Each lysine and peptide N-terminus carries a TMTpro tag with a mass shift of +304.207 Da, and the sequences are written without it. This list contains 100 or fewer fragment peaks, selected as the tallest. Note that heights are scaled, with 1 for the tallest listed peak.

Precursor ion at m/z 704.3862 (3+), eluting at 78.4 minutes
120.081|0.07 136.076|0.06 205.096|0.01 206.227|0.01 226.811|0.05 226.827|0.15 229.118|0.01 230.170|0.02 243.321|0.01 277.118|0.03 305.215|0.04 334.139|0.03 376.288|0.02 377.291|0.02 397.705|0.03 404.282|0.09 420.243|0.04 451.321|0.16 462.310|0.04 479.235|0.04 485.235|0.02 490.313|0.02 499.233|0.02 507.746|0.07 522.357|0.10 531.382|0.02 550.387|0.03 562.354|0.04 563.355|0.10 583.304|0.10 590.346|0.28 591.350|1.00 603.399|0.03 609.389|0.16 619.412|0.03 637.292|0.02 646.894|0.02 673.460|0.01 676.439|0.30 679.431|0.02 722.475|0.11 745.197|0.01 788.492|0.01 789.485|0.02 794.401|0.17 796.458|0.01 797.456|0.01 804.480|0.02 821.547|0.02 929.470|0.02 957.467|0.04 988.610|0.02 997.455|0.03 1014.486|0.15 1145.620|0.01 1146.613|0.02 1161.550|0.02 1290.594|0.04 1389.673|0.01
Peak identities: 451.321 is y1 +K, 522.357 is y2 +A, 609.389 is y3 +S, 722.475 is y4 +I, 821.547 is y5 +V, 420.243 is b1 +D, 583.304 is b2 +Y, 794.401 is b4 +PN, 957.467 is b5 +Y, 1014.486 is b6 +G, 1161.550 is b7 +F, 1290.594 is b8 +E, 1389.673 is b9 +V, 997.455 is b6-NH3, 929.470 is a5, 334.139 is int GFE, 120.081 is imm F, 136.076 is imm Y, 305.215 is intact tag
Shortlist:
- DYPNYGFEVISAK	90%
Monoisotopic mass: 2110.1232 Da
Error: +6.4 ppm
Explained intensity: 34%
Bonds covered: 11 of 12
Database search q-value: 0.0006
Source protein: Uncharacterized protein (Bd3439, Q6MHU7)
Precursor neutral mass: 2110.137 Da
Residues whose order the peaks leave open: P3-N4

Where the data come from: The proteins had been digested by trypsin. The mass spectrometer used for acquisition was Orbitrap Fusion Lumos.